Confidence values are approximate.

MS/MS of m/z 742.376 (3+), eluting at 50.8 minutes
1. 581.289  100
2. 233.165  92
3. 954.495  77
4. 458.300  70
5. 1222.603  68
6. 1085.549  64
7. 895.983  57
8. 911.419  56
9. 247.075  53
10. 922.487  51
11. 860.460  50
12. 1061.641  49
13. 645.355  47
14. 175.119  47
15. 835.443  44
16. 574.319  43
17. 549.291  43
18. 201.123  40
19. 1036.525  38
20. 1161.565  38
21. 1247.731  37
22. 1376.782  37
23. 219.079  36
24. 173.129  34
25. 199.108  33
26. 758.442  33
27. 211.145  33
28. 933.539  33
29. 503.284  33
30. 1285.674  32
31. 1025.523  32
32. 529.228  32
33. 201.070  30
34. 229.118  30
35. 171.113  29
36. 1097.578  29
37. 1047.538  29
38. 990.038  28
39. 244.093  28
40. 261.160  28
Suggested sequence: MDSTAN[Deamidated]EVESVKIQSFPTLK - good
Modifications: deamidation on N6
Monoisotopic mass: 2224.0933 Da
Share of listed intensity explained: 27%
Bonds covered: 9 of 19
Observed mass: 2224.106 Da
Order not shown by the fragments: S3-T4, N6-V8, S10-V11, I13-F16, P17-K20
Fragment annotation: {"y4": 458.300, "y8": 933.539, "y9": 1061.641, "y11": 1247.731, "y12": 1376.782, "y15^2+": 860.460, "y16^2+": 895.983, "y18^2+": 990.038, "y19^2+": 1047.538, "b2": 247.075, "a2": 219.079}

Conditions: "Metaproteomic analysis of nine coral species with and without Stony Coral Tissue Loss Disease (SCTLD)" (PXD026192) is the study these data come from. Recorded for this sample: organism: Pseudodiploria clivosa; material: coral nubbin (tissue with skeleton). Enzyme used for proteolysis: trypsin. Analysis was carried out on Orbitrap Fusion Lumos.